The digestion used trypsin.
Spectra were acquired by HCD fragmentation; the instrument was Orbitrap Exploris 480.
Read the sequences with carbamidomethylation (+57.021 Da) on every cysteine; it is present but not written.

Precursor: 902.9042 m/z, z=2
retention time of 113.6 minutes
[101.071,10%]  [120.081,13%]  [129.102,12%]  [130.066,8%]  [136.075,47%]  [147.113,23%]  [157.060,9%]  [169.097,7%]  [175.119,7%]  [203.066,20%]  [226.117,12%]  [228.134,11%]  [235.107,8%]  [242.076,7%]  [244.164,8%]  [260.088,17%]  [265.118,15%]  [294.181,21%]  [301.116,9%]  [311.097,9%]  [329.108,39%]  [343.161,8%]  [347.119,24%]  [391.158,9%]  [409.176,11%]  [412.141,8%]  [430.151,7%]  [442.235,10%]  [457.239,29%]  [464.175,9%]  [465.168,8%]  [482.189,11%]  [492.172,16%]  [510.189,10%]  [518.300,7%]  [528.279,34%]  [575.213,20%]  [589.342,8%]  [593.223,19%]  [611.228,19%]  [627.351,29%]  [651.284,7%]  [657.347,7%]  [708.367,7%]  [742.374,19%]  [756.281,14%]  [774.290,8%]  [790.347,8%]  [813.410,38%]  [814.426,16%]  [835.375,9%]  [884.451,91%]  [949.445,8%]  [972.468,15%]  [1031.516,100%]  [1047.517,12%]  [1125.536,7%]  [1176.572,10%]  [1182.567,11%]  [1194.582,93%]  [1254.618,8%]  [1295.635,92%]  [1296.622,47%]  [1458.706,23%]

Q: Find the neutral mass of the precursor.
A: 1803.794 Da, which is the difference m/z − 1.00728 multiplied by 2.

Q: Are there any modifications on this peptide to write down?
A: No, none.

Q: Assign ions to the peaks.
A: imm F at 120.081 | y1-H2O at 129.102 | imm Y at 136.075 | y1 at 147.113 | b2 at 203.066 | internal AY at 235.107 | b3-H2O at 242.076 | b3 at 260.088 | internal YT at 265.118 | y2 at 294.181 | b4-H2O at 329.108 | b4 at 347.119 | y3 at 457.239 | a5 at 482.189 | b5-H2O at 492.172 | b5 at 510.189 | y4 at 528.279 | b6-H2O at 593.223 | b6 at 611.228 | y5 at 627.351 | y6 at 742.374 | b7-H2O at 756.281 | b7 at 774.290 | y7 at 813.410 | y8 at 884.451 | y9 at 1031.516 | y10-H2O at 1176.572 | y10 at 1194.582 | y11 at 1295.635 | y12 at 1458.706

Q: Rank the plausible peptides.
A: SDGSYTYFAADVAYFK
Conf.: high, 99%
Alternative assignments: none

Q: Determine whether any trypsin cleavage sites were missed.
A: The peptide contains none.

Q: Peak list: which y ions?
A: y1, y2, y3, y4, y5, y6, y7, y8, y9, y10, y11 and y12.

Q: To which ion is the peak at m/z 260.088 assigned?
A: At m/z 260.088: b3, corresponding to the first 3 residues (SDG), charge 1+.

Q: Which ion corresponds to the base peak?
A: That's y9 at m/z 1031.516, in other words the last 9 residues (FAADVAYFK), charge 1+.